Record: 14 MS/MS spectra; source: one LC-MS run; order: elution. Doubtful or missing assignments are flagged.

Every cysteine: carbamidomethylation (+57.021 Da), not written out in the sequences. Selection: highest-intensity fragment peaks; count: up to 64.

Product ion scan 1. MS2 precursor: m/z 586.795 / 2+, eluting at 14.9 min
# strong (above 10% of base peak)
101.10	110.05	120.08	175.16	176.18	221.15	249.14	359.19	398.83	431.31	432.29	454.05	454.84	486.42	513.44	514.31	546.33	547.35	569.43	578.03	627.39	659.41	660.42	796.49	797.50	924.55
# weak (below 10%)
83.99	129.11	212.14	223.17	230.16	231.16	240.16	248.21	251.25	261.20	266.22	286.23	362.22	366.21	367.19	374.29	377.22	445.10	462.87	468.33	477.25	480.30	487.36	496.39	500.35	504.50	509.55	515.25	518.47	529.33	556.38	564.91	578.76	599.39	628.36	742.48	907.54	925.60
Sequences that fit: {"FTQHLN[Deamidated]GAQR": "98%"}
Modified residues: deamidation on N6
Formula: C50H77N17O16
Peak labels: 175.16 = y1; 374.29 = y3; 431.31 = y4; 546.33 = y5; 659.41 = y6; 796.49 = y7; 398.83 = y7²⁺; 924.55 = y8; 462.87 = y8²⁺; 513.44 = y9²⁺; 249.14 = b2; 377.22 = b3; 514.31 = b4; 627.39 = b5; 742.48 = b6; 286.23 = y2-NH3; 529.33 = y5-NH3; 907.54 = y8-NH3; 231.16 = b2-H2O; 359.19 = b3-H2O; 496.39 = b4-H2O; 221.15 = a2; 599.39 = a5; 578.03 = p-H2O²⁺; 110.05 = imm(H); 432.29 = y4 iso1; 515.25 = b4 iso1; 547.35 = y5 iso1; 628.36 = b5 iso1; 660.42 = y6 iso1; 797.50 = y7 iso1; 925.60 = y8 iso1

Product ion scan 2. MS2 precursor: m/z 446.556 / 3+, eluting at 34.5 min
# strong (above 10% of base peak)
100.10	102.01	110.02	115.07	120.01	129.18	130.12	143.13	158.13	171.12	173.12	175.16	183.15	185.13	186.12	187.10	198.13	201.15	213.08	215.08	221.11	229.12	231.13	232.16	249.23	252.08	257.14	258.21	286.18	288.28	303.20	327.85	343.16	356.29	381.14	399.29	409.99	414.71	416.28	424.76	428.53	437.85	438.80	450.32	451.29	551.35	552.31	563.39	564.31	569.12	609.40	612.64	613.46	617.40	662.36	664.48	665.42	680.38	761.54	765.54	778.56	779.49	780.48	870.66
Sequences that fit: {"NAAVAETETFAGR at M+1": "99%"}
Modified residues: none
Formula: C56H89N17O21
Peak labels: 175.16 = y1; 232.16 = y2; 303.20 = y3; 450.32 = y4; 551.35 = y5; 680.38 = y6; 186.12 = b2; 257.14 = b3; 356.29 = b4; 286.18 = y3-NH3; 662.36 = y6-H2O; 158.13 = a2; 229.12 = a3; 399.29 = a5; 120.01 = imm(F); 552.31 = y5 iso1

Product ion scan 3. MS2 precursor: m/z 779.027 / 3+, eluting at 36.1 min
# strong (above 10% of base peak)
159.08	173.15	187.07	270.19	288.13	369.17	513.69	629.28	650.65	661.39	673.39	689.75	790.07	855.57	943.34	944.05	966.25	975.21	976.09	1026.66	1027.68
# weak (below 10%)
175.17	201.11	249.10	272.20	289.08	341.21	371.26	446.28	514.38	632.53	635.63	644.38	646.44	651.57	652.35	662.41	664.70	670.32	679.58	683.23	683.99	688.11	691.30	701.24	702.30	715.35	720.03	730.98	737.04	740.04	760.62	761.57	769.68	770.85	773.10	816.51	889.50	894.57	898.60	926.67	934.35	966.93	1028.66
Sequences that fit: {"SVTVPGSEGAM[Oxidation]TMTN[Deamidated]GHSQTVAR": "65%", "SVTVPGSEGAMTM[Oxidation]TN[Deamidated]GHSQTVAR": "25%"}
Peak labels for the first candidate: 175.17 = y1; 173.15 = y3²⁺; 446.28 = y4; 661.39 = y6; 855.57 = y8; 761.57 = y14²⁺; 790.07 = y15²⁺; 926.67 = y18²⁺; 975.21 = y19²⁺; 650.65 = y19³⁺; 187.07 = b2; 288.13 = b3; 270.19 = b3-H2O; 369.17 = b4-H2O; 159.08 = a2; 662.41 = y6 iso1

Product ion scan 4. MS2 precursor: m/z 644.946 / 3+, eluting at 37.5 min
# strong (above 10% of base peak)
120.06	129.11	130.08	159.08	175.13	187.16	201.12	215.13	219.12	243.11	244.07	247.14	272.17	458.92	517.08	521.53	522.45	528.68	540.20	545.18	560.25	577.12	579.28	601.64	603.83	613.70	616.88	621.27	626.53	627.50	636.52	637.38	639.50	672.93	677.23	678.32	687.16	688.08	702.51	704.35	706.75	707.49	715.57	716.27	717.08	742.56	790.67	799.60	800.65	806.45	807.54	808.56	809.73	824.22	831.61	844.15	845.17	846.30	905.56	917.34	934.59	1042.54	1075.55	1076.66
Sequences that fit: {"VFAWGSN[Deamidated]QHGQCGCAPR": "75%", "VFAWGSNQ[Deamidated]HGQCGCAPR": "20%"}
Peak labels for the first candidate: 175.13 = y1; 272.17 = y2; 560.25 = y5; 905.56 = y8; 1042.54 = y9; 715.57 = y13²⁺; 808.56 = y14²⁺; 844.15 = y15²⁺; 917.34 = y16²⁺; 247.14 = b2; 716.27 = b13²⁺; 831.61 = b15²⁺; 219.12 = a2; 687.16 = y12²⁺ or b12²⁺; 120.06 = imm(F); 159.08 = imm(W)

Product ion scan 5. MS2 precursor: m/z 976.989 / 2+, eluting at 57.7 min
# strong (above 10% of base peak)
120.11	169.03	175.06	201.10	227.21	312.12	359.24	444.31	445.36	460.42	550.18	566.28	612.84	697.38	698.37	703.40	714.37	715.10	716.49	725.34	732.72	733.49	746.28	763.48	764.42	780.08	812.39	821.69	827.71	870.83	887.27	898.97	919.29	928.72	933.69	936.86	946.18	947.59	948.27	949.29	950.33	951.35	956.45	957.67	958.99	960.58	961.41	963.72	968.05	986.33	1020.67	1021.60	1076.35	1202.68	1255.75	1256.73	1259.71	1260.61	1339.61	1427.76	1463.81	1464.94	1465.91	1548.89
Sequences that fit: {"LVSPQPAGADEALAGDGEVR at M+1": "65%", "LVSPEPAGADEALAGDGEVR": "30%"}
Peak labels for the first candidate: 175.06 = y1; 460.42 = y4; 703.40 = y7; 887.27 = y9; 566.28 = y11²⁺; 1202.68 = y12; 1259.71 = y13; 1427.76 = y15; 714.37 = y15²⁺; 821.69 = b9

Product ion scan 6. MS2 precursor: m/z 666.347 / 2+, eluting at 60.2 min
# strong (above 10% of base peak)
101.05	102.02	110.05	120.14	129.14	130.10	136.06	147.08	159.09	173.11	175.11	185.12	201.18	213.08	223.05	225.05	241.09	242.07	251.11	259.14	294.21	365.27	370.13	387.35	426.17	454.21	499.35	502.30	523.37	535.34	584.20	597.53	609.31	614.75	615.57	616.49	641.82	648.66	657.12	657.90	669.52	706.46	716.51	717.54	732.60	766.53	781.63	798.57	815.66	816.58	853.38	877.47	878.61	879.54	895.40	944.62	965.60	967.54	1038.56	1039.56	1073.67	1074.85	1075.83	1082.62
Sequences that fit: {"QEEEVTLDLVR at M+1": "95%"}
Modified residues: none
Formula: C56H95N15O22
Peak labels: 175.11 = y1; 502.30 = y4; 716.51 = y6; 815.66 = y7; 1073.67 = y9; 798.57 = y7-NH3; 241.09 = b2-NH3; 370.13 = b3-NH3; 499.35 = b4-NH3; 101.05 = a1; 387.35 = y3 or b3; 597.53 = y5-H2O or b5-H2O; 944.62 = y8 or b8; 657.12 = p-H2O²⁺; 816.58 = y7 iso1

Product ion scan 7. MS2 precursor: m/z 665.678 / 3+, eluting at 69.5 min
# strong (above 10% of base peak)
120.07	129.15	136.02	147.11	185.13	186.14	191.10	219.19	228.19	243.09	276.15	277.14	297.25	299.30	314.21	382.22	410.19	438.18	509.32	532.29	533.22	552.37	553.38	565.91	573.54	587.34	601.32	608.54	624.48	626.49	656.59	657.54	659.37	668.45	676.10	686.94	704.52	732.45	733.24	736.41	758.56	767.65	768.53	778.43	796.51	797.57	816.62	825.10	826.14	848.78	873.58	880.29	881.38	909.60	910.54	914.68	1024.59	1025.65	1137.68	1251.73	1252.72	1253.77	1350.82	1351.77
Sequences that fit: {"AFQNALVNLDIENN[Deamidated]YKK": "50%", "AFQNALVNLDIEN[Deamidated]NYKK": "45%"}
Peak labels for the first candidate: 147.11 = y1; 553.38 = y4; 796.51 = y6; 909.60 = y7; 1024.59 = y8; 1137.68 = y9; 1251.73 = y10; 626.49 = y10²⁺; 1350.82 = y11; 676.10 = y11²⁺; 732.45 = y12²⁺; 825.10 = y14²⁺; 219.19 = b2; 532.29 = b5; 129.15 = y1-H2O; 778.43 = y6-H2O; 191.10 = a2; 120.07 = imm(F); 136.02 = imm(Y); 797.57 = y6 iso1; 910.54 = y7 iso1; 1025.65 = y8 iso1; 1252.72 = y10 iso1; 1351.77 = y11 iso1

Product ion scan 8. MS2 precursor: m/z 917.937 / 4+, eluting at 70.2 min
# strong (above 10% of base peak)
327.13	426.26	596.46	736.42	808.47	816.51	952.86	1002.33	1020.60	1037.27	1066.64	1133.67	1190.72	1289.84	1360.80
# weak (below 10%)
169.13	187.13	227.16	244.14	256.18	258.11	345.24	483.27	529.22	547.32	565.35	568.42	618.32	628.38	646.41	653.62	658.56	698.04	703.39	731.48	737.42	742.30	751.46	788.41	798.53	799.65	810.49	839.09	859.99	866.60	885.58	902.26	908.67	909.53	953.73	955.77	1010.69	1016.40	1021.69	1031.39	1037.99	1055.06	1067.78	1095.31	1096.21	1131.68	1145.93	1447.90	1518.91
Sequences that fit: {"TLQESPEETSM[Oxidation]ETWVGQVHSAQPHLIPYAEEK at M+1": "70%", "something else": "30%"}
Peak labels: 736.42 = y6; 810.49 = y14²⁺; 859.99 = y15²⁺; 952.86 = y17²⁺; 1002.33 = y18²⁺; 1095.31 = y19²⁺; 885.58 = y23³⁺; 1037.27 = y27³⁺; 1066.64 = y28³⁺; 258.11 = y2-H2O; 187.13 = a2; 628.38 = a6; 737.42 = y6 iso1

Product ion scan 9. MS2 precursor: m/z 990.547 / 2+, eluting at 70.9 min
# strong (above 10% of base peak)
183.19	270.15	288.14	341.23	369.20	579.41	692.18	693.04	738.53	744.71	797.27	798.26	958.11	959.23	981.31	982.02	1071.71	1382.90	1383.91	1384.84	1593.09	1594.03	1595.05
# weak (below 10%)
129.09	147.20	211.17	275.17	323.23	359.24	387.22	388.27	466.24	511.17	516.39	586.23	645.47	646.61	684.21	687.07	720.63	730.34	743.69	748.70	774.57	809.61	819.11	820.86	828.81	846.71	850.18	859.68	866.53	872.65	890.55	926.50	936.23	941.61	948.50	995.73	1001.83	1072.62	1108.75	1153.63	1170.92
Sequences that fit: {"EGTVPIPDVAQKVEQLQK at M+1": "99%"}
Modified residues: none
Formula: C87H147N23O29
Peak labels: 147.20 = y1; 275.17 = y2; 516.39 = y4; 645.47 = y5; 744.71 = y6; 872.65 = y7; 1071.71 = y9; 1170.92 = y10; 586.23 = y10²⁺; 1382.90 = y12; 692.18 = y12²⁺; 748.70 = y13²⁺; 1593.09 = y14; 797.27 = y14²⁺; 846.71 = y15²⁺; 288.14 = b3; 387.22 = b4; 809.61 = b8; 129.09 = y1-H2O; 1153.63 = y10-NH3; 270.15 = b3-H2O; 369.20 = b4-H2O; 466.24 = b5-H2O; 579.41 = b6-H2O; 890.55 = b9-H2O; 359.24 = a4; 981.31 = p-H2O²⁺; 982.02 = p-NH3²⁺; 1072.62 = y9 iso1; 1383.91 = y12 iso1; 1594.03 = y14 iso1

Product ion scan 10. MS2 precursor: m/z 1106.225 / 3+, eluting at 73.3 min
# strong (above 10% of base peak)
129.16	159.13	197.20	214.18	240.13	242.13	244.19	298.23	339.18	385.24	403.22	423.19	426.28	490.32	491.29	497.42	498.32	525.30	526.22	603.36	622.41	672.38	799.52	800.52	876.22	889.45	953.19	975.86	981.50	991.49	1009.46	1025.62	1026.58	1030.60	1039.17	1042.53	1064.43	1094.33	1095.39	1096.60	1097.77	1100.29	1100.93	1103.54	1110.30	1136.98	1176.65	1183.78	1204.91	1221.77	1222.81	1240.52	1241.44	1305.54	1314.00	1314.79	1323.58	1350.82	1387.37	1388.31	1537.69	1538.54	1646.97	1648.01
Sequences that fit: {"QLGGWFFNCTAEEKPAEKPVPEPVISQQK at M+2": "80%", "something else": "20%"}
Peak labels: 403.22 = y3; 490.32 = y4; 603.36 = y5; 799.52 = y7; 1025.62 = y9; 1221.77 = y11; 1646.97 = y15; 1103.54 = y20²⁺; 1240.52 = y22²⁺; 1314.00 = y23²⁺; 876.22 = y23³⁺; 1387.37 = y24²⁺; 1537.69 = y27²⁺; 242.13 = b2; 1110.30 = b9; 129.16 = y1-H2O; 385.24 = y3-H2O; 1094.33 = y20-H2O²⁺; 339.18 = b4-NH3; 525.30 = b5-NH3; 214.18 = a2; 159.13 = imm(W); 526.22 = b5-NH3 iso1; 800.52 = y7 iso1; 1026.58 = y9 iso1; 1222.81 = y11 iso1; 1648.01 = y15 iso1

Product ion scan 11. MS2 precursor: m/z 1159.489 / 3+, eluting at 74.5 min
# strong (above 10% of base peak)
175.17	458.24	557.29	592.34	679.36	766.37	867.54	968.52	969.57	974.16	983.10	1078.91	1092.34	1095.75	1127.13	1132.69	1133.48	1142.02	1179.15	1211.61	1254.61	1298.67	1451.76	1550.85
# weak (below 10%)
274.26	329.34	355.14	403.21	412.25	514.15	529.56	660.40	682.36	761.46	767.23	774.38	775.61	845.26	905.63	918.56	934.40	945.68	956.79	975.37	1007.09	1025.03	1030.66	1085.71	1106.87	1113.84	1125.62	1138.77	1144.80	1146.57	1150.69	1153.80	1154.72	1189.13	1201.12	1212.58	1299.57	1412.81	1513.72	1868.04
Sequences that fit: {"SDDGTVGDDVDLDDNALSGTTNSGWTTSSSNSER at M+1": "85%", "something else": "15%"}
Modified residues: none
Formula: C136H211N41O66
Peak labels: 175.17 = y1; 592.34 = y5; 679.36 = y6; 766.37 = y7; 867.54 = y8; 968.52 = y9; 1211.61 = y11; 1298.67 = y12; 1412.81 = y13; 1513.72 = y14; 1254.61 = b25²⁺; 458.24 = b5-H2O; 557.29 = b6-H2O; 969.57 = y9 iso1; 1212.58 = y11 iso1; 1299.57 = y12 iso1

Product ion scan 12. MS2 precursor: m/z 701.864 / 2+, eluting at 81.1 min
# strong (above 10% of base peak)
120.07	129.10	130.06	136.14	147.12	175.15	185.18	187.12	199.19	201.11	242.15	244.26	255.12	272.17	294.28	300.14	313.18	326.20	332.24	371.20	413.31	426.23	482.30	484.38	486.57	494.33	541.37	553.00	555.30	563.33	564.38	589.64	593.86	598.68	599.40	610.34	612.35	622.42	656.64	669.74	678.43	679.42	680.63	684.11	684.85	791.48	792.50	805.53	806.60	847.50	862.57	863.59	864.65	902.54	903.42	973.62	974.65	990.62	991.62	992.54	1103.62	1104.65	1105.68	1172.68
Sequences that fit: {"N[Deamidated]AIIQAIDATTDR": "98%"}
Modified residues: deamidation on N1
Formula: C58H99N17O23
Peak labels: 175.15 = y1; 563.33 = y5; 678.43 = y6; 791.48 = y7; 862.57 = y8; 990.62 = y9; 1103.62 = y10; 187.12 = b2; 300.14 = b3; 413.31 = b4; 541.37 = b5; 612.35 = b6; 272.17 = a3 or y2-H2O; 792.50 = y7 iso1; 863.59 = y8 iso1; 991.62 = y9 iso1; 1104.65 = y10 iso1

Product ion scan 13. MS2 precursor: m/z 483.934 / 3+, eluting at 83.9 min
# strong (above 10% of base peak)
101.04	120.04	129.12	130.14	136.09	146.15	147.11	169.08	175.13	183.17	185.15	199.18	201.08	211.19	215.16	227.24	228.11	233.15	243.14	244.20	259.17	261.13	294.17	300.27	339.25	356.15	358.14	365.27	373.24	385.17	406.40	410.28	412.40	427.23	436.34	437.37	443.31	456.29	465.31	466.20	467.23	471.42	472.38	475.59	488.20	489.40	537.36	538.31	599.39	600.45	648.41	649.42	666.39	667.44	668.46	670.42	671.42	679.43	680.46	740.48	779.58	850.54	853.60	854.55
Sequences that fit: {"M[Oxidation]LPLQALETAAFK at M+1": "99%"}
Modified residues: oxidation on M1
Formula: C66H109N15O19S
Peak labels: 147.11 = y1; 294.17 = y2; 365.27 = y3; 183.17 = y3²⁺; 436.34 = y4; 537.36 = y5; 666.39 = y6; 779.58 = y7; 850.54 = y8; 261.13 = b2; 358.14 = b3; 471.42 = b4; 599.39 = b5; 670.42 = b6; 129.12 = y1-H2O; 648.41 = y6-H2O; 243.14 = b2-H2O; 233.15 = a2; 443.31 = a4; 120.04 = imm(F); 472.38 = b4 iso1; 538.31 = y5 iso1; 600.45 = b5 iso1

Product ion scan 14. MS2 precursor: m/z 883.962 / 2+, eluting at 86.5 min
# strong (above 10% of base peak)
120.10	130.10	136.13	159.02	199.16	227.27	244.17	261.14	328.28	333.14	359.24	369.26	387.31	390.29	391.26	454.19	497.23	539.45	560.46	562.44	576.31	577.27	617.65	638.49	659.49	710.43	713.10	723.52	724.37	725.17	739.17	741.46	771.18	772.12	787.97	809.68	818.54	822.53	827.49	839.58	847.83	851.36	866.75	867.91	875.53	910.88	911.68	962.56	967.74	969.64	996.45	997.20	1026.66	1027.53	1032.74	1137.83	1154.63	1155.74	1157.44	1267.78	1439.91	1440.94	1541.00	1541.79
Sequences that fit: {"ILTN[Deamidated]GLQGM[Oxidation]VFSVGWK": "98%"}
Modified residues: deamidation on N4 and oxidation on M9
Formula: C81H127N19O23S
Peak labels: 333.14 = y2; 390.29 = y3; 576.31 = y5; 723.52 = y6; 822.53 = y7; 969.64 = y8; 1026.66 = y9; 1154.63 = y10; 1267.78 = y11; 1439.91 = y13; 771.18 = y14²⁺; 827.49 = y15²⁺; 227.27 = b2; 328.28 = b3; 741.46 = b7; 130.10 = y1-NH3; 199.16 = a2; 120.10 = imm(F); 159.02 = imm(W); 391.26 = y3 iso1; 577.27 = y5 iso1; 724.37 = y6 iso1; 1027.53 = y9 iso1; 1440.94 = y13 iso1

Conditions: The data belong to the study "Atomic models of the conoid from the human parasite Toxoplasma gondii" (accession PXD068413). Sample from Toxoplasma gondii. The proteins underwent trypsin digestion. MS used: Orbitrap Eclipse. Fragment masses are of low resolution, good to about 0.5 m/z.